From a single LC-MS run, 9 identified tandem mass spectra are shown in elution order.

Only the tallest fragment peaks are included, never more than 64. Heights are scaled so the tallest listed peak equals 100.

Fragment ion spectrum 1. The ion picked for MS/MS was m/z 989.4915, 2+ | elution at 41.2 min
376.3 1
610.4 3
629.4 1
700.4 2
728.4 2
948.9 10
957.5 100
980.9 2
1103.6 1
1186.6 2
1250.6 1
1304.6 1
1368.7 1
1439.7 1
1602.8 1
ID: [+229.1629]-GNNNVM[+15.9949]SNYEAYK[+229.1629] [0.90]
Annotated peaks: 376.3 (y1), 610.4 (y3), 629.4 (b4), 700.4 (a5), 728.4 (b5), 1103.6 (y7), 1250.6 (y8), 1368.7 (b10), 1439.7 (b11), 1602.8 (b12)

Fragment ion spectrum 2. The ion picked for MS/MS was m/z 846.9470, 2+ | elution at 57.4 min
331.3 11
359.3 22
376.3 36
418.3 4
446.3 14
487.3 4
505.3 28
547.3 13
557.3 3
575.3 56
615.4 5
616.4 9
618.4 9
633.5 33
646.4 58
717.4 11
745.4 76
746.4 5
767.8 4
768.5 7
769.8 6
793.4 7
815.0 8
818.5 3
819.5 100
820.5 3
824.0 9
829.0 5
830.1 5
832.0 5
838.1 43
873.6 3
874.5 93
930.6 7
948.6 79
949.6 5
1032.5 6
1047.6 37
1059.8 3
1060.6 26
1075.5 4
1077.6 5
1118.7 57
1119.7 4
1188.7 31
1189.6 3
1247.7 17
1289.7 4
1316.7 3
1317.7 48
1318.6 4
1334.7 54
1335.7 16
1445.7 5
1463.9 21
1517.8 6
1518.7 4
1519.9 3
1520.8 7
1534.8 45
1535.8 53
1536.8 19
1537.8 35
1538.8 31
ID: [+229.1629]-ESEAVEWQQ[+0.9840]K[+229.1629] [0.99]
Annotated peaks: 331.3 (a1), 359.3 (b1), 376.3 (y1), 418.3 (a2), 446.3 (b2), 487.3 (y2-H2O), 505.3 (y2), 547.3 (a3), 557.3 (b3-H2O), 575.3 (b3), 616.4 (y3-NH3), 618.4 (a4), 633.5 (y3), 646.4 (b4), 717.4 (a5), 745.4 (b5), 746.4 (b5 isotope), 819.5 (y4), 820.5 (y4 isotope), 838.1 (parent-H2O++), 874.5 (b6), 930.6 (y5-H2O), 948.6 (y5), 949.6 (y5 isotope), 1032.5 (a7), 1047.6 (y6), 1060.6 (b7), 1118.7 (y7), 1119.7 (y7 isotope), 1188.7 (b8), 1189.6 (b8 isotope), 1247.7 (y8), 1289.7 (a9), 1316.7 (y9-H2O), 1317.7 (b9), 1318.6 (b9 isotope), 1334.7 (y9), 1335.7 (y9 isotope)

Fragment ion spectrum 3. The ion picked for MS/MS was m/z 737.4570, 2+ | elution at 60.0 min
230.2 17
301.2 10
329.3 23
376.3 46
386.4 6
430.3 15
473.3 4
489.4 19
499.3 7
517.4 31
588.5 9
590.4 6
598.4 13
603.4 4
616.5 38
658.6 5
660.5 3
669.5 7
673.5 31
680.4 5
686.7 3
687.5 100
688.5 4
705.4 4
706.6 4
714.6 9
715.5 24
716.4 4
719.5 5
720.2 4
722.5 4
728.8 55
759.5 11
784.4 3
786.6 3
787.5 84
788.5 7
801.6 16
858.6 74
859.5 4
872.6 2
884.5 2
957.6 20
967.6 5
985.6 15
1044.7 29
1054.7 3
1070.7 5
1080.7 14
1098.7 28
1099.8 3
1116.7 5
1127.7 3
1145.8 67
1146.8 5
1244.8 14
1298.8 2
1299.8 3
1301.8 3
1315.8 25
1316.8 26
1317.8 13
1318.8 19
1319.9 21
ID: [+229.1629]-VTSVGNPTIK[+229.1629] [0.99]
Annotated peaks: 301.2 (a1), 329.3 (b1), 376.3 (y1), 430.3 (b2), 489.4 (y2 or a3), 499.3 (b3-H2O), 517.4 (b3), 588.5 (a4), 590.4 (y3), 598.4 (b4-H2O), 616.5 (b4), 669.5 (y4-H2O), 673.5 (b5), 687.5 (y4), 688.5 (y4 isotope), 728.8 (parent-H2O++), 759.5 (a6), 787.5 (b6), 788.5 (b6 isotope), 801.6 (y5), 858.6 (y6), 859.5 (y6 isotope), 884.5 (b7), 957.6 (y7), 967.6 (b8-H2O), 985.6 (b8), 1044.7 (y8), 1070.7 (a9), 1080.7 (b9-H2O), 1098.7 (b9), 1099.8 (b9 isotope), 1127.7 (y9-H2O), 1145.8 (y9), 1146.8 (y9 isotope)

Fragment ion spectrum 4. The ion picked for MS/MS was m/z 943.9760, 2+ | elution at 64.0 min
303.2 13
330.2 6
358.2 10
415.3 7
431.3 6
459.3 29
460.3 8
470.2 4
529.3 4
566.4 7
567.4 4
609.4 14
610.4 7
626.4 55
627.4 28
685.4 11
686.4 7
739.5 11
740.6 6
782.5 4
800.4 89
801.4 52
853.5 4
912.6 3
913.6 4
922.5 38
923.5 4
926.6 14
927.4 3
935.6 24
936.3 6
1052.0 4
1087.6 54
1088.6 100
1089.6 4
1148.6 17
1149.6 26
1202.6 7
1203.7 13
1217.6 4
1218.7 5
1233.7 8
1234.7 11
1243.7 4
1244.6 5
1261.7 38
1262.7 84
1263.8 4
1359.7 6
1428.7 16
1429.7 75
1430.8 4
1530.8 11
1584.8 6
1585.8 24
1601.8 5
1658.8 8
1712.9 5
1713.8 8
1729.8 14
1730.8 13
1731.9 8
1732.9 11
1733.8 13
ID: [+229.1629]-GATPEDFSNLPPEQR [0.99]
Annotated peaks: 303.2 (y2), 330.2 (a2), 358.2 (b2), 415.3 (y3-NH3), 431.3 (a3), 459.3 (b3), 460.3 (b3 isotope), 529.3 (y4), 609.4 (y5-NH3), 610.4 (y5-NH3 isotope), 626.4 (y5), 627.4 (y5 isotope), 685.4 (b5), 739.5 (y6), 740.6 (y6 isotope), 782.5 (b6-H2O), 800.4 (b6), 801.4 (b6 isotope), 853.5 (y7), 922.5 (y8-H2O), 1087.6 (y9), 1148.6 (b9), 1202.6 (y10), 1233.7 (a10), 1243.7 (b10-H2O), 1244.6 (b10-NH3), 1261.7 (b10), 1428.7 (y12), 1584.8 (b13), 1712.9 (b14)

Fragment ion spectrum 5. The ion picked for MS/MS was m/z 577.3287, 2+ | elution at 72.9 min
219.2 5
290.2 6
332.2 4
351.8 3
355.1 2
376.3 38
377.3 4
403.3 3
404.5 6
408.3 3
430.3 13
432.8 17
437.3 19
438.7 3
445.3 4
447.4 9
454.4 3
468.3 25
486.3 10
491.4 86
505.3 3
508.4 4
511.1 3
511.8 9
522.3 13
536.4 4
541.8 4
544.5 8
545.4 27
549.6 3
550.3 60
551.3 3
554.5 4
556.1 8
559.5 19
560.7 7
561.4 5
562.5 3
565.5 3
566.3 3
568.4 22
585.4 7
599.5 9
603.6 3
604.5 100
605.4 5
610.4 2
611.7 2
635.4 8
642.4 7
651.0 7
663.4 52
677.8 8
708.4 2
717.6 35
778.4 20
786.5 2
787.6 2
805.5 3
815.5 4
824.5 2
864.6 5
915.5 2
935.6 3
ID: AFAM[+15.9949]IIDK[+229.1629] [0.99]
Annotated peaks: 219.2 (b2), 290.2 (b3), 376.3 (y1), 377.3 (y1 isotope), 432.8 (y5++), 437.3 (b4), 468.3 (y6++), 491.4 (y2), 522.3 (a5), 550.3 (b5), 551.3 (b5 isotope), 568.4 (parent-H2O++), 604.5 (y3), 605.4 (y3 isotope), 635.4 (a6), 663.4 (b6), 717.6 (y4), 778.4 (b7), 864.6 (y5), 935.6 (y6)

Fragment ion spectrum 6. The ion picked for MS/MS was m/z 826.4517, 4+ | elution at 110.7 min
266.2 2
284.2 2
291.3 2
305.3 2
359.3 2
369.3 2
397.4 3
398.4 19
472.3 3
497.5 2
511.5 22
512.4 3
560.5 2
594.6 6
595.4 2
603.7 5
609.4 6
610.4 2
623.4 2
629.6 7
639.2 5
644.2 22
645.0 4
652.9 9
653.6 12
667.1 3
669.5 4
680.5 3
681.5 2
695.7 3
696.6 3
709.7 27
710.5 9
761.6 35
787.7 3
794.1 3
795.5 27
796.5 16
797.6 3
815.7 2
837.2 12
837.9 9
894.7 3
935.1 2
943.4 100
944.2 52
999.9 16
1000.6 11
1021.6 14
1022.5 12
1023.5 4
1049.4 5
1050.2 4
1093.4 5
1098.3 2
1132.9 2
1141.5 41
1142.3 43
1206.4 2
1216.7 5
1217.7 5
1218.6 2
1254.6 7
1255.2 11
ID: [+229.1629]-ELHADPEPSVIPDVK[+229.1629]PGASSSLLSQNR picked at isotope +1 [0.90]; or [+229.1629]-ELHADPEPSVIPDVK[+229.1629]PGASSSLLSQN[+0.9840]R [0.05]
Deamidation and a 13C precursor both add about 1 Da.
Annotated peaks (top candidate): 305.3 (b3++), 359.3 (b1), 398.4 (b5++), 472.3 (b2), 511.5 (b7++), 609.4 (b3), 610.4 (b3 isotope), 652.9 (b10++), 680.5 (b4), 681.5 (b4 isotope), 709.7 (b11++), 787.7 (y13++), 795.5 (b5), 796.5 (b5 isotope), 837.2 (y14++), 894.7 (y15++), 943.4 (y16++), 999.9 (y17++), 1021.6 (b7), 1022.5 (b7 isotope), 1049.4 (y18++), 1141.5 (y20++), 1216.7 (y12), 1217.7 (y12 isotope), 1254.6 (y22++)

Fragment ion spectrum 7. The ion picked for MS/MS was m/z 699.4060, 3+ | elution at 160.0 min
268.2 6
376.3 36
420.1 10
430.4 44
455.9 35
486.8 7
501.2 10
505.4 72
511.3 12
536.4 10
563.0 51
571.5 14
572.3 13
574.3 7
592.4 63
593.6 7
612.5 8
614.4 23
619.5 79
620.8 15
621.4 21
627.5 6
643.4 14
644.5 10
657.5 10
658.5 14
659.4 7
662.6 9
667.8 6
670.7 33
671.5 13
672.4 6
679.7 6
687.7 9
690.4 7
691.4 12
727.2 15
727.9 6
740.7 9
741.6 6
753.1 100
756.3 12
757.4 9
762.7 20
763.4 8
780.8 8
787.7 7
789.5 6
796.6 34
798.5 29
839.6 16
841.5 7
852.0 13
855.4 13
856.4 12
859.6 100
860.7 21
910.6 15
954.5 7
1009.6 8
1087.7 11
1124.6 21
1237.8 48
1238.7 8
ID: [+229.1629]-GVN[+0.9840]LPGAAVDLPAVSEK[+229.1629] [0.90]
Annotated peaks: 376.3 (y1), 430.4 (y6++), 455.9 (b8++), 486.8 (y7++), 505.4 (y2), 563.0 (b10++), 574.3 (y3-H2O), 592.4 (y3), 614.4 (b4), 619.5 (b11++), 691.4 (y4), 753.1 (b14++), 787.7 (b15-H2O++), 789.5 (y14-H2O++), 796.6 (b15++), 798.5 (y14++), 839.6 (b7), 841.5 (y6-H2O), 852.0 (b16-H2O++), 859.6 (y6), 860.7 (y6 isotope), 910.6 (b8), 954.5 (y7-H2O), 1009.6 (b9), 1087.7 (y8), 1124.6 (b10), 1237.8 (b11), 1238.7 (b11 isotope)

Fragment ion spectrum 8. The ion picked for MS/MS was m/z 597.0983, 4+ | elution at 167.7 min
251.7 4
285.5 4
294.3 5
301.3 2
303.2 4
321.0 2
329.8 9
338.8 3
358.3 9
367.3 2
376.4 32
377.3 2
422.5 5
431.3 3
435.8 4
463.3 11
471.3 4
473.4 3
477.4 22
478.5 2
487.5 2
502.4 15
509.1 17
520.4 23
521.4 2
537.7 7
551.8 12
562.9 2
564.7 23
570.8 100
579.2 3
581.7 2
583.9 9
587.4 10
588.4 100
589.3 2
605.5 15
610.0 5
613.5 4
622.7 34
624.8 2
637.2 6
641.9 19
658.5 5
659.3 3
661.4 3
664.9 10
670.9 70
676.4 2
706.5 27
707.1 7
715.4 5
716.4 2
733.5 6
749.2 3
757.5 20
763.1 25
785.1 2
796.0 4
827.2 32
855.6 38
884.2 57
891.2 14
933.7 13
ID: [+229.1629]-PALLHSTFFPALQGAQTK[+229.1629] [0.99]
Annotated peaks: 358.3 (y1-H2O), 376.4 (y1), 377.3 (y1 isotope), 477.4 (y2), 478.5 (y2 isotope), 587.4 (y3-H2O), 588.4 (y14+++ or y3-NH3), 605.5 (y3), 622.7 (b9++), 658.5 (y4-H2O), 670.9 (b10++), 676.4 (y4), 706.5 (b11++), 733.5 (y5), 763.1 (b12++), 827.2 (b13++), 855.6 (b14++), 891.2 (b15++)

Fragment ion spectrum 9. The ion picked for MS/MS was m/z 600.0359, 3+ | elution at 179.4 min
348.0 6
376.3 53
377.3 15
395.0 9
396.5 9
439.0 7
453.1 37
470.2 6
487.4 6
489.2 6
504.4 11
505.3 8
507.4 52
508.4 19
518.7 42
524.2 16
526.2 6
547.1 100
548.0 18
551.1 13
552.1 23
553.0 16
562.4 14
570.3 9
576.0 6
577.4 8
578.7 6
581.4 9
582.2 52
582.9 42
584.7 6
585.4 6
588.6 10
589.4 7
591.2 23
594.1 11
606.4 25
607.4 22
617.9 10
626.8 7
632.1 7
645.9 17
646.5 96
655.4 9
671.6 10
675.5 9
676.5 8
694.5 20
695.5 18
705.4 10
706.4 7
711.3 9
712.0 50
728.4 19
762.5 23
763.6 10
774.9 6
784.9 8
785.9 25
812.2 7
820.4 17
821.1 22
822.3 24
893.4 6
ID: [+229.1629]-TLHLPIMGVVMK[+229.1629] picked at isotope +1 [0.99]
Annotated peaks: 348.0 (b4++), 376.3 (y1), 377.3 (y1 isotope), 396.5 (b5++), 453.1 (b6++), 507.4 (y2), 508.4 (y2 isotope), 518.7 (b7++), 547.1 (b8++), 581.4 (b3), 606.4 (y3), 645.9 (b10++), 694.5 (b4), 705.4 (y4), 762.5 (y5), 763.6 (y5 isotope), 893.4 (y6)

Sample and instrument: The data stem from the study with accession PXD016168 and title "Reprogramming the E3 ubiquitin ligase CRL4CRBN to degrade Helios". Sample species: Homo sapiens. Recorded for this sample: run type: fraction series; strain: Jurkat; material: cells; health: T-cell acute lymphoblastic leukemia cell line; time: 4 hours; tmt channels: vehicle (DMSO) x3, ALV1 1 µM, ALV2 1 µM; fraction: 8. Proteolysis: trypsin. Tandem mass spectra were obtained on Orbitrap Fusion Lumos by means of CID fragmentation. Fragment m/z values are accurate only to about 0.5.